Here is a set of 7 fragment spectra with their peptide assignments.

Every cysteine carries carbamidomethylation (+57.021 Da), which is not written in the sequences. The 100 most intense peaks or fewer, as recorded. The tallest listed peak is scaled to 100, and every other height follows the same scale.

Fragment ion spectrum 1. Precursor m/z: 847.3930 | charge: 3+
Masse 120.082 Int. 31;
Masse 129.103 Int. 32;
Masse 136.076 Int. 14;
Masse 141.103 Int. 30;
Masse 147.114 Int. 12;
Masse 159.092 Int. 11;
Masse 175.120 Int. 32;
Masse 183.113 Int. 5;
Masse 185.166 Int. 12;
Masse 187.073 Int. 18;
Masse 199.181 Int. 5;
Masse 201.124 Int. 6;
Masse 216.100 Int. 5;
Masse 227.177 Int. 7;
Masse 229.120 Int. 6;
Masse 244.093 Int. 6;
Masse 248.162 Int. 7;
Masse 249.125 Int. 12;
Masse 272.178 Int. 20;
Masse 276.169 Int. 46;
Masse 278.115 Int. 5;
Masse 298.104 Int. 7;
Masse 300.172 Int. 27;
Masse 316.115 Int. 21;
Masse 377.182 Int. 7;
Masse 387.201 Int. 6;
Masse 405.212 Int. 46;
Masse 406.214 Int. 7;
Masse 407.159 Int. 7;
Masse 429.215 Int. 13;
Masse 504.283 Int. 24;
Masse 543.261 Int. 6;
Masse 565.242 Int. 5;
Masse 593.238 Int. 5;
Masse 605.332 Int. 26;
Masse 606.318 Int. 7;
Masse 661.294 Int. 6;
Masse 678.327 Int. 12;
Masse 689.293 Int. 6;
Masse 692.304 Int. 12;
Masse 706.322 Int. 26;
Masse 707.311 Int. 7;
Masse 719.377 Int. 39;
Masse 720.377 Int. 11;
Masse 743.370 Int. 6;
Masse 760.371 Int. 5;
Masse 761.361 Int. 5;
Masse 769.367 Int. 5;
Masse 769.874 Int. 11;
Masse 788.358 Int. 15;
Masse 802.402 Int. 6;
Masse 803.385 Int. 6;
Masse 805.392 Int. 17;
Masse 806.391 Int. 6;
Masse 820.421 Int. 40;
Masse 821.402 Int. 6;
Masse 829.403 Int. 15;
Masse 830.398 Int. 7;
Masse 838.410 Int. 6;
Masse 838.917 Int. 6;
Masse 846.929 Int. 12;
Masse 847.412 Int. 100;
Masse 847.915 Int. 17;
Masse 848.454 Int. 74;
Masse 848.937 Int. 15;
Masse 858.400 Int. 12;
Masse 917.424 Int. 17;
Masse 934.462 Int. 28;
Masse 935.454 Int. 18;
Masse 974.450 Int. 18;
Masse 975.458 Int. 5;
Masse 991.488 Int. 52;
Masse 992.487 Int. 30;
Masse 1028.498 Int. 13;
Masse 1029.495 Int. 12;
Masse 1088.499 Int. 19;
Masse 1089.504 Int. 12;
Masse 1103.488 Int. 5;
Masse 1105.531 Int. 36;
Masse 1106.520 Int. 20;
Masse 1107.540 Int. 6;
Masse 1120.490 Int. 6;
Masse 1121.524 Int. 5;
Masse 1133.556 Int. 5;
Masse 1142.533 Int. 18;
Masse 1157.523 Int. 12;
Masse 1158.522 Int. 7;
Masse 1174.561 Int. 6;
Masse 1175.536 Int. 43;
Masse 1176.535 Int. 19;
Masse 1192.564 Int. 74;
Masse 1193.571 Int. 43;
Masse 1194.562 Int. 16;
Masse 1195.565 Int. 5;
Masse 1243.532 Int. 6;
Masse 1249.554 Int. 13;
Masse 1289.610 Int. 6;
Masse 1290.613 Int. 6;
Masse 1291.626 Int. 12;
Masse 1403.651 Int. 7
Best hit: IWENYVEGEEVSNGNTNTVETR (very strong)
PTMs: none
Monoisotopic mass: 2539.1463 Da
Precursor mass error: +4.3 ppm
Order taken from the database: I1-W2, E7-E9
Peak identities: 1192.564 is y11; 991.488 is y9; 276.169 is y2; 405.212 is y3; 1175.536 is y11-NH3; 1193.571 is y11 M+1; 820.421 is y7; 719.377 is y6; 1105.531 is y10; 175.120 is y1; 992.487 is y9 M+1; 934.462 is y8; 300.172 is b2; 706.322 is b5; 605.332 is y5; 504.283 is y4; 316.115 is internal EGE; 272.178 is a2; 1176.535 is y11-NH3 M+1; 1088.499 is y10-NH3; 974.450 is y9-NH3; 187.073 is internal EG; 917.424 is y8-NH3; 805.392 is b6; 788.358 is b6-NH3; 136.076 is immonium Y; 1249.554 is b10; 429.215 is b3; 1291.626 is y12; 678.327 is a5; 1089.504 is y10-NH3 M+1; 159.092 is immonium W; 720.377 is y6 M+1; 377.182 is internal NYV; 407.159 is internal ENY; 406.214 is y3 M+1; 298.104 is internal EGE-H2O; 1403.651 is y13-NH3; 387.201 is y3-H2O; 543.261 is b4; 1174.561 is y11-H2O; 201.124 is internal TV; 806.391 is b6 M+1; 802.402 is y7-H2O; 1120.490 is b9; 803.385 is y7-NH3; 229.120 is internal VE; 689.293 is b5-NH3; 244.093 is internal EN; 183.113 is internal TV-H2O; 1103.488 is b9-NH3; 278.115 is internal NY; 975.458 is y9-NH3 M+1; 216.100 is internal NT; 593.238 is internal WENY

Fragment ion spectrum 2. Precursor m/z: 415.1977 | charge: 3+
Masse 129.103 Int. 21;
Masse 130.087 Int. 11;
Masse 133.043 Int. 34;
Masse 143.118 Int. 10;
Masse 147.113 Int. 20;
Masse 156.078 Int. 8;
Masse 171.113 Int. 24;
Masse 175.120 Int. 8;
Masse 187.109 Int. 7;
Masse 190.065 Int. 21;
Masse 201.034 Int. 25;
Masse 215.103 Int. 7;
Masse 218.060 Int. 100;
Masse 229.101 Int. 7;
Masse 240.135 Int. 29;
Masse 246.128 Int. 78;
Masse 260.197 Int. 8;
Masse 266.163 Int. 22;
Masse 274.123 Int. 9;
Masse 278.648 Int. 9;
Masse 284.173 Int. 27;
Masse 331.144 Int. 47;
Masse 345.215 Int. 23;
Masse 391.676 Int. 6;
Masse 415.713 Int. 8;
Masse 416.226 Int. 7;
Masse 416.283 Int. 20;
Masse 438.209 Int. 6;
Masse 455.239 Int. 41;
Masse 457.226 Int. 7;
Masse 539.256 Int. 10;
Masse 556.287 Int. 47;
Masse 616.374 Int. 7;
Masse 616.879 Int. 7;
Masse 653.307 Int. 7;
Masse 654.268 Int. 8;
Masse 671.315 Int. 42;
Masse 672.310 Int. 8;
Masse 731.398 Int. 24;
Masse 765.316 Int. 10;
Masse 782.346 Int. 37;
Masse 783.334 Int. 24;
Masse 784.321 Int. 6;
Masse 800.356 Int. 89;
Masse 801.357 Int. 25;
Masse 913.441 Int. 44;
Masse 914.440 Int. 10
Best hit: LGCIEDTGNHK (very strong)
PTMs: only the fixed ones
Monoisotopic mass: 1242.5663 Da
Precursor mass error: +4.0 ppm
Order taken from the database: L1-G2, G8-N9
Peak identities: 218.060 is internal GC; 800.356 is y7; 246.128 is internal CI-CO; 556.287 is y5; 331.144 is b3; 913.441 is y8; 671.315 is y6; 455.239 is y4; 782.346 is y7-H2O; 133.043 is immonium C(cam); 284.173 is y2; 801.357 is y7 M+1; 171.113 is b2; 783.334 is y7-NH3; 266.163 is y2-H2O; 190.065 is internal GC-CO; 129.103 is y1-H2O; 147.113 is y1; 130.087 is y1-NH3; 143.118 is a2; 914.440 is y8 M+1; 539.256 is y5-NH3; 278.648 is y5++; 274.123 is internal CI; 653.307 is y6-H2O; 457.226 is y8++; 438.209 is y4-NH3; 391.676 is y7-H2O++

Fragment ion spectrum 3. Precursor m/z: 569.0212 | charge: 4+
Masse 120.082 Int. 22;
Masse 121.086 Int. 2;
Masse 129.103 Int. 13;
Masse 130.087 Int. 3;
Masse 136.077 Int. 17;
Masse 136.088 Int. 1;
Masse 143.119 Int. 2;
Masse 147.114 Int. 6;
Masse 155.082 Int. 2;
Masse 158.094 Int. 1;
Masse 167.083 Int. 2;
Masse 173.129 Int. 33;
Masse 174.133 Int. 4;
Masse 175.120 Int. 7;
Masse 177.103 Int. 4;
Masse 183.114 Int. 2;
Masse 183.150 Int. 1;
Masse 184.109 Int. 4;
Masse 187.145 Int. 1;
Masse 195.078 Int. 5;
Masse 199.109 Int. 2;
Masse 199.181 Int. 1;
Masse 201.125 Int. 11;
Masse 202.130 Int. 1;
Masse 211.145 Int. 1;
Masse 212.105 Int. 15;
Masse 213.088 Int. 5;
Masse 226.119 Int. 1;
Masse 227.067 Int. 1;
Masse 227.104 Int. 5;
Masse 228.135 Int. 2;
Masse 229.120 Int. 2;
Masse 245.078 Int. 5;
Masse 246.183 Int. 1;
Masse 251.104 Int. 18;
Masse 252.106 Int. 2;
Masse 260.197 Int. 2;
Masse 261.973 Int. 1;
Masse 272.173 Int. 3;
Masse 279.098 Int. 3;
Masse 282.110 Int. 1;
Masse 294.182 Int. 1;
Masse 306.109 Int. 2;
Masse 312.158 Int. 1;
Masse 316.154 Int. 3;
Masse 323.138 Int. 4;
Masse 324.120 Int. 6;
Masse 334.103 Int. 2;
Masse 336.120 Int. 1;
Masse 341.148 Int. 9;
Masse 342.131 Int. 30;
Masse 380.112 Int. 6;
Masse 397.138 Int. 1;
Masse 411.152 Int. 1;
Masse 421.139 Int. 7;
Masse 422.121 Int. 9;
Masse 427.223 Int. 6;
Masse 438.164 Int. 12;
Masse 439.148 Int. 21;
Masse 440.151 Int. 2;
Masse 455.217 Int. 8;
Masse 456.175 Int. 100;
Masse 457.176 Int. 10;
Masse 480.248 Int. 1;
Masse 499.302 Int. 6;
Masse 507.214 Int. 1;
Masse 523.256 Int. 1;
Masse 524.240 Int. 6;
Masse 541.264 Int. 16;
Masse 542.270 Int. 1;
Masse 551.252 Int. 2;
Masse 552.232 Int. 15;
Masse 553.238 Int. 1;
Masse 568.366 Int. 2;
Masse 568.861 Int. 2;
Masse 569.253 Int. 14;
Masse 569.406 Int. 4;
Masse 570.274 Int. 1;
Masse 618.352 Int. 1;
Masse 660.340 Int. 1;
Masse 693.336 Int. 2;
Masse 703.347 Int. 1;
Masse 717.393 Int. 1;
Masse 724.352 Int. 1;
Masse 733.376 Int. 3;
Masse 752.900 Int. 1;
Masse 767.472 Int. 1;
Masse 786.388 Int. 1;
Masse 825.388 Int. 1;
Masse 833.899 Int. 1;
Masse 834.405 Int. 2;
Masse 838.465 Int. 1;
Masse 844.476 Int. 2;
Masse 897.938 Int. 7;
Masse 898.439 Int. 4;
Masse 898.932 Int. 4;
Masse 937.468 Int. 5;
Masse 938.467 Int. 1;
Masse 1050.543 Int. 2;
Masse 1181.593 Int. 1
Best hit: SLDYGANFSHMLGFDDEKVK (very strong)
PTMs: none
Monoisotopic mass: 2272.0470 Da
Precursor mass error: +3.8 ppm
Order taken from the database: S1-L2, G5-A6, N7-F8, S9-H10, G13-F14, D16-K18
Peak identities: 173.129 is a2; 120.082 is immonium F; 136.077 is immonium Y; 129.103 is y1-H2O; 201.125 is b2; 897.938 is y16++; 147.114 is y1; 937.468 is y8; 898.439 is y16++ M+1; 174.133 is a2 M+1; 733.376 is y6; 130.087 is y1-NH3; 316.154 is b3; 834.405 is y14++ M+1; 1050.543 is y9; 121.086 is immonium F M+1; 183.114 is b2-H2O; 703.347 is y12++; 1181.593 is y10; 336.120 is internal DYG; 246.183 is y2; 202.130 is b2 M+1; 833.899 is y14++; 938.467 is y8 M+1; 618.352 is y5; 825.388 is y14-NH3++

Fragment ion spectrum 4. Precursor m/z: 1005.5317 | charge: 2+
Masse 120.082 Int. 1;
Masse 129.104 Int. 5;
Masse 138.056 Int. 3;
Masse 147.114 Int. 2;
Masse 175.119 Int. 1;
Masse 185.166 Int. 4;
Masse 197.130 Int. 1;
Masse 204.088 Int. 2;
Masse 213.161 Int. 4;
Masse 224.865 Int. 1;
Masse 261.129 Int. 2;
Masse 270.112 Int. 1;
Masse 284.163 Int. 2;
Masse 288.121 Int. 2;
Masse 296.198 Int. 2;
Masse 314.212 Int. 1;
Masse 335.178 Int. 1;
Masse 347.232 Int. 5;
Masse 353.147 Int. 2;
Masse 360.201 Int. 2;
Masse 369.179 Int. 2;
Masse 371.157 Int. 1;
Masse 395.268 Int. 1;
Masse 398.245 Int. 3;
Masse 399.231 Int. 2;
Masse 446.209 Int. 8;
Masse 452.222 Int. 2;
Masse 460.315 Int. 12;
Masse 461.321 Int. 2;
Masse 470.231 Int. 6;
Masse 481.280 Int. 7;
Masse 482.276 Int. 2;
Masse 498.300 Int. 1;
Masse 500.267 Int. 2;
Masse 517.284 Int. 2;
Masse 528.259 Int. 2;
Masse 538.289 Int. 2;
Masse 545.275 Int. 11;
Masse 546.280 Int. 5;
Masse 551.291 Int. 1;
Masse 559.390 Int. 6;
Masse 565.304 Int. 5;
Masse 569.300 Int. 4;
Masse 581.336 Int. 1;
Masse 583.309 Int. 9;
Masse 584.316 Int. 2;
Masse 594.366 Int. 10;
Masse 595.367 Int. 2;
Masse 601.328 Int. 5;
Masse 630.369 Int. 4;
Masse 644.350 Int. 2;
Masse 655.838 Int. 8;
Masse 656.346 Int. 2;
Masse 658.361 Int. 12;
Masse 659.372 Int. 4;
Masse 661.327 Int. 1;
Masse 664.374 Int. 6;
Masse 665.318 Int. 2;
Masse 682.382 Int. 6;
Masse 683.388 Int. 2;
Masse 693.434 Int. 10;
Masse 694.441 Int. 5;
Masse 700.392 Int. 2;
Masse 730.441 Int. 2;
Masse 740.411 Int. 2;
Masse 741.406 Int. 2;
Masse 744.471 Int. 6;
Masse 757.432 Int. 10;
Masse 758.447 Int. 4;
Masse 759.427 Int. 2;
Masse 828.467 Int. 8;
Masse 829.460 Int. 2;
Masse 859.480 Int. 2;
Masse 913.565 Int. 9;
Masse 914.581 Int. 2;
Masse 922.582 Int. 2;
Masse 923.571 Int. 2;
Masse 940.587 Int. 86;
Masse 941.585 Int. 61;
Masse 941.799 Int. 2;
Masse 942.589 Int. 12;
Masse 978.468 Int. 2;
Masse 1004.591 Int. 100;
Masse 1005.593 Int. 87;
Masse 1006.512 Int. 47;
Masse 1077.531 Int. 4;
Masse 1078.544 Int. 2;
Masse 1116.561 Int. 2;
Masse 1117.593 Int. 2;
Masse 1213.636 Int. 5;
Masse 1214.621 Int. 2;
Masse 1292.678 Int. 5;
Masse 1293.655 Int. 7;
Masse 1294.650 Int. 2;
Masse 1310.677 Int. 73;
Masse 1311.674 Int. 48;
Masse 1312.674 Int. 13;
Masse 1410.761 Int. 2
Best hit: LVGETTVPPSSNPQNGVVSK (strong)
PTMs: none
Monoisotopic mass: 2009.0429 Da
Precursor mass error: +2.9 ppm
Order taken from the database: L1-V2, G3-E4, S10-N12, P13-S19
Peak identities: 1310.677 is y13; 1311.674 is y13 M+1; 1312.674 is y13 M+2; 583.309 is b6-H2O; 655.838 is y13++; 828.467 is y8; 1293.655 is y13-NH3; 682.382 is b7-H2O; 1292.678 is y13-H2O; 601.328 is b6; 129.104 is y1-H2O; 1213.636 is y12; 213.161 is b2; 185.166 is a2; 288.121 is internal GET; 584.316 is b6-H2O M+1; 700.392 is b7; 1116.561 is y11; 147.114 is y1; 500.267 is b5; 399.231 is b4; 683.388 is b7-H2O M+1; 369.179 is internal PPSS; 1294.650 is y13-NH3 M+1; 270.112 is internal GET-H2O

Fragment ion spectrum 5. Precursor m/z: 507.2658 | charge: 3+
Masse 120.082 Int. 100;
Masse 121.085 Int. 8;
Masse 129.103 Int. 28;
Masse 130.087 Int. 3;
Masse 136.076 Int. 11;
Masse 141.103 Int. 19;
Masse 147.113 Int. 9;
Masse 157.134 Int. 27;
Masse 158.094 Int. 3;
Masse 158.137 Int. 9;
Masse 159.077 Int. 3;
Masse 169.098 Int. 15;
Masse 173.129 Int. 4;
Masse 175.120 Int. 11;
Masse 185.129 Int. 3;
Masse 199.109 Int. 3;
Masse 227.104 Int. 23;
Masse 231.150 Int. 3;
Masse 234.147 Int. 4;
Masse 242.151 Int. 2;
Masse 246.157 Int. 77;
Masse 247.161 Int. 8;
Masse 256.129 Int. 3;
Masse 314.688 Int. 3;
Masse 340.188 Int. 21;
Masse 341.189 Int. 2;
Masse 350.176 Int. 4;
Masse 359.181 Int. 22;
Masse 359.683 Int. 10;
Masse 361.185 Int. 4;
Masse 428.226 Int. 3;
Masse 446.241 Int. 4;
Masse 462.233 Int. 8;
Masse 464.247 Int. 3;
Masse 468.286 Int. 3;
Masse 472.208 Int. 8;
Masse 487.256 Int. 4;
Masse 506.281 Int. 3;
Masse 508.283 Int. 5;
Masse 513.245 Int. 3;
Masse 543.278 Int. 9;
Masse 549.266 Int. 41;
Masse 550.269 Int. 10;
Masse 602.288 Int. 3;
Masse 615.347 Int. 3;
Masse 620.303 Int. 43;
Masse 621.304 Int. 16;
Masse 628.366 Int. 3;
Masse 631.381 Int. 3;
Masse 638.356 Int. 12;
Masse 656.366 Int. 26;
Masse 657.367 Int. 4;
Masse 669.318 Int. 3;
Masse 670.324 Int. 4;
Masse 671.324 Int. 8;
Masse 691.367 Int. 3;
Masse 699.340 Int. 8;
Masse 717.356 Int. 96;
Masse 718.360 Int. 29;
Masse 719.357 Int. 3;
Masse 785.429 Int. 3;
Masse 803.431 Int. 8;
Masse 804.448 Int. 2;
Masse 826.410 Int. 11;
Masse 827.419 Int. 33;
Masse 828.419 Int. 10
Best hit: TSKPEIFPASTDAR (very strong)
PTMs: none
Monoisotopic mass: 1518.7678 Da
Precursor mass error: +5.1 ppm
Order taken from the database: T1-E5
Peak identities: 120.082 is immonium F; 717.356 is y7; 246.157 is y2; 620.303 is y6; 549.266 is y5; 718.360 is y7 M+1; 656.366 is b6; 227.104 is internal PE; 359.181 is y7++; 340.188 is internal PEI; 141.103 is internal PA-CO; 621.304 is y6 M+1; 169.098 is internal PA; 638.356 is b6-H2O; 175.120 is y1; 359.683 is y7++ M+1; 550.269 is y5 M+1; 543.278 is b5; 472.208 is internal PASTD; 462.233 is y4; 121.085 is immonium F M+1; 699.340 is y7-H2O; 803.431 is b7; 247.161 is y2 M+1; 487.256 is internal PEIF; 657.367 is b6 M+1; 350.176 is y7-H2O++; 361.185 is y3; 602.288 is y6-H2O; 159.077 is internal AS; 785.429 is b7-H2O; 199.109 is b4-NH3++; 256.129 is internal PAS; 719.357 is y7 M+2; 468.286 is internal KPEI; 628.366 is a6; 158.094 is y1-NH3; 341.189 is internal PEI M+1

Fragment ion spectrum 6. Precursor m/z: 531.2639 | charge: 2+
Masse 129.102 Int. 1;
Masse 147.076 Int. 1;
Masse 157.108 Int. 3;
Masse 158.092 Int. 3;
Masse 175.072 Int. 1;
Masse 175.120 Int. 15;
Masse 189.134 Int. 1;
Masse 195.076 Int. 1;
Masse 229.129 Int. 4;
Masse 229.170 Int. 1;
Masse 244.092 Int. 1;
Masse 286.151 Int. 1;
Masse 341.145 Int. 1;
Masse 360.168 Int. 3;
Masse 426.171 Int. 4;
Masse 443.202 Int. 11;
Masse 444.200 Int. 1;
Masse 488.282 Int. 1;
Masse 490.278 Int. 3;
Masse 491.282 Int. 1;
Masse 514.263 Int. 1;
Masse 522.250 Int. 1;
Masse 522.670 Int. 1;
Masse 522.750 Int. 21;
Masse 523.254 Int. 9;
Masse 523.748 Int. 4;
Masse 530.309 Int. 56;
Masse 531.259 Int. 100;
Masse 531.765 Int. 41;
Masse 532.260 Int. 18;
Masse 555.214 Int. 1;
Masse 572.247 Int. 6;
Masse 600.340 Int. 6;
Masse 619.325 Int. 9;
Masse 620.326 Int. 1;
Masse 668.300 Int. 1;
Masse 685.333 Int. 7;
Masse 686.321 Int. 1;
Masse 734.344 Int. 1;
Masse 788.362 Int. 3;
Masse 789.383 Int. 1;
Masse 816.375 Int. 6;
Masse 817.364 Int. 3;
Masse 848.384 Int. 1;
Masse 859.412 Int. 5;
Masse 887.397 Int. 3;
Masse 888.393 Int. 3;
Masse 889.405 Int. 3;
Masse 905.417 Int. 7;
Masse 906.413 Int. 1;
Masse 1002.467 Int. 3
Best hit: RGNDEIMAR (very strong)
PTMs: none
Monoisotopic mass: 1060.5084 Da
Precursor mass error: +4.6 ppm
Order taken from the database: none
Peak identities: 531.259 is precursor++; 531.765 is precursor++ M+1; 522.750 is precursor-NH3++; 175.120 is y1; 443.202 is b4; 523.254 is precursor-NH3++ M+1; 619.325 is y5; 905.417 is y8; 685.333 is b6; 572.247 is b5; 816.375 is b7; 859.412 is a8; 229.129 is y2-NH3; 426.171 is b4-NH3; 490.278 is y4; 158.092 is y1-NH3; 887.397 is b8; 360.168 is y3-NH3; 888.393 is b8 M+1; 157.108 is y1-H2O; 444.200 is b8++; 848.384 is y7; 491.282 is y4 M+1; 555.214 is b5-NH3; 668.300 is b6-NH3; 906.413 is y8 M+1; 734.344 is y6; 522.250 is precursor-H2O++; 620.326 is y5 M+1

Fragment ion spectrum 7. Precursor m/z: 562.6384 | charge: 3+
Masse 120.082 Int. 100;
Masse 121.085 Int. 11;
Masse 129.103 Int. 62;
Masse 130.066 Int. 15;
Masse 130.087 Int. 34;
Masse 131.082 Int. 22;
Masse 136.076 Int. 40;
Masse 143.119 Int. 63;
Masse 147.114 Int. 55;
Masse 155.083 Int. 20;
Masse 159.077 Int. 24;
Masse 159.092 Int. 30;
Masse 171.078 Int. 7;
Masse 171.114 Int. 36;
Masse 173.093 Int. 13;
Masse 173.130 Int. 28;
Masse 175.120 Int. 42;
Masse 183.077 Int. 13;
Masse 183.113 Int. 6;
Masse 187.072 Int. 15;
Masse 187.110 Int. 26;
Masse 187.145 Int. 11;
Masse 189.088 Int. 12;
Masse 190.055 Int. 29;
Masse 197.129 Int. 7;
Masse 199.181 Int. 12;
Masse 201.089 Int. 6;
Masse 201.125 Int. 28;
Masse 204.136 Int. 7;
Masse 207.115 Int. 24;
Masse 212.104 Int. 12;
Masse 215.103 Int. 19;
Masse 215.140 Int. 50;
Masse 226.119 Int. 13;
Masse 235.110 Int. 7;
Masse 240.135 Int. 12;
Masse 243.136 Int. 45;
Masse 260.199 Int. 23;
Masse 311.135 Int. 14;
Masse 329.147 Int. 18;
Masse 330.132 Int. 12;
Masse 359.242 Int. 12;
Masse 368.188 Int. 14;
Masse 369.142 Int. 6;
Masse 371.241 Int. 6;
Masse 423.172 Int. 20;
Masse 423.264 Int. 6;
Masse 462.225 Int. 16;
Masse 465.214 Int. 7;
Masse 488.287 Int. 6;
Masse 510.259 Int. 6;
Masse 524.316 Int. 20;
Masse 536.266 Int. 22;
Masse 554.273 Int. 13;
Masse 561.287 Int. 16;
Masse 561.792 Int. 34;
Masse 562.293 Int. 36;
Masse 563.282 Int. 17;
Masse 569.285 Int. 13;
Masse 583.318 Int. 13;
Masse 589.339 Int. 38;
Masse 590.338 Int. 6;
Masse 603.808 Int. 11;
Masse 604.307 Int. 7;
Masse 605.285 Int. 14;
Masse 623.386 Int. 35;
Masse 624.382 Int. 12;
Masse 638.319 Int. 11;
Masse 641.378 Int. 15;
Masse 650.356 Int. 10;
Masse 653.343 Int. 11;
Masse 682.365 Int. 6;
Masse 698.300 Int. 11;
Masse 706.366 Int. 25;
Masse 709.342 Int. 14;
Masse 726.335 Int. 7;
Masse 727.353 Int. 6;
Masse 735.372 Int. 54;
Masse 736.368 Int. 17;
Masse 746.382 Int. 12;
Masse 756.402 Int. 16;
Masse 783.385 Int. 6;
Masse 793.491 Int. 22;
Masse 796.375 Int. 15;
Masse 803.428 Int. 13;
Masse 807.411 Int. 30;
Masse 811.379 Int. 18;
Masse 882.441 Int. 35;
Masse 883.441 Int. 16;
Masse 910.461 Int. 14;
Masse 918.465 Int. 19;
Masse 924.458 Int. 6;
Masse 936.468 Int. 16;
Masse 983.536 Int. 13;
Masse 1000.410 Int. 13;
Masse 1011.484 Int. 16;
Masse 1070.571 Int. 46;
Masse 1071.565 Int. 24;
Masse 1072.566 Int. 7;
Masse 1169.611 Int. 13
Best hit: VASASTVSNLDHMIIK (very strong)
PTMs: none
Monoisotopic mass: 1684.8818 Da
Precursor mass error: +6.9 ppm
Order taken from the database: V1-A2, S3-V7, N9-L10, H12-M13
Peak identities: 143.119 is a2; 129.103 is y1-H2O; 147.114 is y1; 1070.571 is y9; 171.114 is b2; 130.087 is y1-NH3; 706.366 is y13-NH3++; 1071.565 is y9 M+1; 260.199 is y2; 756.402 is y6; 641.378 is y5; 983.536 is y8; 240.135 is b3-H2O; 187.145 is y3++; 1072.566 is y9 M+2

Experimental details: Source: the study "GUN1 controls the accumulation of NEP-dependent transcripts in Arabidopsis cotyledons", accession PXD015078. The sample analysed here came from Arabidopsis thaliana. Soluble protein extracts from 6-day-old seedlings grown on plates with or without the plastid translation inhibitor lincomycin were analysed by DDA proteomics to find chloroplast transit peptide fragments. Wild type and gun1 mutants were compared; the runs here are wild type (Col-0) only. Digestion: trypsin. Instrument used: Q Exactive.